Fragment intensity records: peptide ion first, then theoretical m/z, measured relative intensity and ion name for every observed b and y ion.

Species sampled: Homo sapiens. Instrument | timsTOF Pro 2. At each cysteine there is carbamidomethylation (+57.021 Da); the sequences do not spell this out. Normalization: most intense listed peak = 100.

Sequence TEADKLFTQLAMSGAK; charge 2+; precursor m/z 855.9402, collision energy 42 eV
417.162:41 = b_4
545.257:96 = b_5
564.281:74 = y_6
658.341:74 = b_6
677.365:41 = y_7
1053.540:100 = y_10
1166.624:44 = y_11

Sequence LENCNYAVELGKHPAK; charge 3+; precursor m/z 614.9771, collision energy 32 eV
243.134:11 = b_2
315.203:13 = y_3
440.256:12 = y_8²⁺
452.262:100 = y_4
489.790:25 = y_9²⁺
517.208:45 = b_4
525.309:39 = y_10²⁺
631.250:22 = b_5
637.378:53 = y_6
663.862:47 = y_12²⁺
743.877:39 = y_13²⁺
750.462:25 = y_7
794.314:11 = b_6
865.420:61 = y_15²⁺
879.505:49 = y_8
978.573:36 = y_9
1049.610:28 = y_10
1212.674:21 = y_11

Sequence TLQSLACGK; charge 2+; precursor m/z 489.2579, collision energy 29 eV
215.139:20 = b_2
343.198:27 = b_3
364.165:100 = y_3
430.230:20 = b_4
435.202:40 = y_4
548.286:59 = y_5
635.318:69 = y_6
763.377:58 = y_7
876.461:41 = y_8

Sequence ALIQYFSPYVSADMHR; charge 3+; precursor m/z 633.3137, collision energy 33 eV
298.213:47 = b_3
426.271:53 = b_4
443.218:24 = y_3
538.253:13 = y_9²⁺
558.245:72 = y_4
581.769:66 = y_10²⁺
629.282:25 = y_5
655.303:26 = y_11²⁺
716.314:100 = y_6
736.403:12 = b_6
815.383:86 = y_7
823.435:33 = b_7
978.446:44 = y_8
1075.499:59 = y_9
1083.551:14 = b_9
1162.531:85 = y_10
1309.599:12 = y_11
1472.663:61 = y_12

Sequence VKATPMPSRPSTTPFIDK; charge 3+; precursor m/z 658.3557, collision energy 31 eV
228.171:100 = b_2
262.140:49 = y_2
299.208:34 = b_3
375.224:22 = y_3
400.255:33 = b_4
522.292:55 = y_4
619.345:29 = y_5
673.359:30 = y_12²⁺
677.861:39 = b_13²⁺
726.387:35 = b_14²⁺
787.406:19 = y_14²⁺
837.930:36 = y_15²⁺
873.448:36 = y_16²⁺
1345.711:34 = y_12
1573.804:32 = y_14

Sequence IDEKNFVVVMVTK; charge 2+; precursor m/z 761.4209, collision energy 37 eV
248.160:54 = y_2
347.229:47 = y_3
358.161:78 = b_3
478.269:69 = y_4
577.338:41 = y_5
600.299:100 = b_5
676.406:20 = y_6
747.367:85 = b_6
775.475:20 = y_7
846.436:24 = b_7
1036.586:17 = y_9
1044.572:36 = b_9

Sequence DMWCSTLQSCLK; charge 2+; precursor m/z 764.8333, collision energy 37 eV
433.154:100 = b_3
507.260:33 = y_4
635.318:8 = y_5
748.402:27 = y_6
849.450:21 = y_7
936.482:19 = y_8
1096.513:8 = y_9
1282.592:43 = y_10

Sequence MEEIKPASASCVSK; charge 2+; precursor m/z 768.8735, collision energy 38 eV
390.133:86 = b_3
493.244:61 = y_4
503.217:54 = b_4
580.276:67 = y_5
651.313:30 = y_6
738.345:83 = y_7
799.402:73 = b_7
906.435:100 = y_9
1034.530:74 = y_10
1147.614:64 = y_11
1204.534:59 = b_11
1276.657:60 = y_12

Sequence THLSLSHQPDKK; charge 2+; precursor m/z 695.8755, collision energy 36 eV
239.114:88 = b_2
275.208:59 = y_2
352.198:100 = b_3
390.235:32 = y_3
439.230:60 = b_4
487.287:33 = y_4
552.314:32 = b_5
752.405:57 = y_6
776.405:24 = b_7
839.437:34 = y_7
904.464:61 = b_8
952.521:11 = y_8
1039.553:27 = y_9
1116.543:13 = b_10
1152.637:27 = y_10

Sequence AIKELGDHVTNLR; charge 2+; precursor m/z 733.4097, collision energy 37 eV
288.203:27 = y_2
313.223:52 = b_3
402.246:32 = y_3
442.266:86 = b_4
503.294:33 = y_4
555.350:27 = b_5
602.362:49 = y_5
727.398:24 = b_7
739.421:43 = y_6
854.448:100 = y_7
864.457:24 = b_8
911.469:79 = y_8
1024.553:43 = y_9
1064.573:38 = b_10
1153.596:51 = y_10
1281.691:36 = y_11
1291.700:12 = b_12

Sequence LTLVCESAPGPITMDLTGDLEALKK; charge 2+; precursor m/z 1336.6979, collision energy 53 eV
459.329:100 = y_4
587.322:16 = b_5
588.372:80 = y_5
701.456:49 = y_6
803.397:75 = b_7
874.434:71 = b_8
1339.693:46 = b_13
1644.888:52 = y_15

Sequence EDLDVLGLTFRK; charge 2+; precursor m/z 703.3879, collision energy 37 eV
303.214:81 = y_2
450.282:100 = y_3
473.188:68 = b_4
551.330:76 = y_4
572.256:79 = b_5
664.414:18 = y_5
721.436:69 = y_6
834.520:96 = y_7
933.588:62 = y_8
1048.615:38 = y_9
1161.699:60 = y_10